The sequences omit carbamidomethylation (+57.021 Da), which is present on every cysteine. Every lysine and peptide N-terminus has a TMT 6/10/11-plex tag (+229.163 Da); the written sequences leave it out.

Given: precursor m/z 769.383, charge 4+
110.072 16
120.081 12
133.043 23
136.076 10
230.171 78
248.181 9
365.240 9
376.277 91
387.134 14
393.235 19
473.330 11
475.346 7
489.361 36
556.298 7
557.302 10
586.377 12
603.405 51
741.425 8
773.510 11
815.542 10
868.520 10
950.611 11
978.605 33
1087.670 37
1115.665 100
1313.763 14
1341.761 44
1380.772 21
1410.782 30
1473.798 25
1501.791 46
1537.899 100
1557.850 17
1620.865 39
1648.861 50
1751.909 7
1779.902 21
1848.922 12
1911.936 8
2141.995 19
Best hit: DKLYHPECFMCSDCGLNLK (99%)
PTMs: only the fixed ones
Molecular formula: C125[13C]12H215N30[15N]3O38S4
Monoisotopic mass: 3073.5102 Da
Peaks accounted for: 376.277 is y1 | 489.361 is y2 | 603.405 is y3 | 773.510 is y5 | 815.542 is b3 | 978.605 is b4 | 1115.665 is b5 | 1341.761 is b7 | 1501.791 is b8 | 1648.861 is b9 | 1779.902 is b10 | 2141.995 is b13 | 586.377 is y3-NH3 | 950.611 is a4 | 1087.670 is a5 | 1313.763 is a7 | 1473.798 is a8 | 1620.865 is a9 | 1751.909 is a10 | 387.134 is int(PEC) | 110.072 is imm. H | 120.081 is imm. F | 133.043 is imm. C(cam) | 136.076 is imm. Y | 230.171 is whole tag

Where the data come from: Sample organism: Homo sapiens. Digested with trypsin. Mass spectrometer: Q Exactive HF-X. Fragment m/z values are singly charged equivalents where a charge could be assigned, and as recorded otherwise.